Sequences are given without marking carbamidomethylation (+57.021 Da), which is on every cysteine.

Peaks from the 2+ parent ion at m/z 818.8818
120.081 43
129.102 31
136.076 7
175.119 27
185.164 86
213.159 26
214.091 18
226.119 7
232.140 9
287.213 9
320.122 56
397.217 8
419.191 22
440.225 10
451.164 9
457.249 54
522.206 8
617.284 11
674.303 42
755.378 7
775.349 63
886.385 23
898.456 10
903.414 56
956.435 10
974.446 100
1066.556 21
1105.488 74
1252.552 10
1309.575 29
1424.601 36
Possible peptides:
#1 VIDGFMAQTGCPQGR: secure
Mods: only the fixed ones
Mass error: -0.4 ppm
Explained intensity: 85%
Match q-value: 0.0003
What each peak is: 120.08 -> imm(F) | 175.12 -> y1 | 185.16 -> a2 | 213.16 -> b2 | 226.12 -> internal PQ | 232.14 -> y2 | 320.12 -> internal DGF | 440.23 -> y4-NH3 | 451.16 -> internal DGFM | 457.25 -> y4 | 617.28 -> y5 | 674.30 -> y6 | 775.35 -> y7 | 886.39 -> y8-NH3 | 903.41 -> y8 | 956.44 -> y9-H2O | 974.45 -> y9 | 1105.49 -> y10 | 1252.55 -> y11 | 1309.58 -> y12 | 1424.60 -> y13

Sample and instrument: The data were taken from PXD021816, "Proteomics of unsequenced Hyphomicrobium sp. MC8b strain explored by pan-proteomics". The sample analysed here came from Hyphomicrobium sp. MC8b. Recorded for this sample: strain: MC8b; material: cells; medium: mineral minimal medium; time: exponential phase; genome: PRJEB40967. The proteins had been digested by trypsin. Acquisition was done on Q Exactive HF.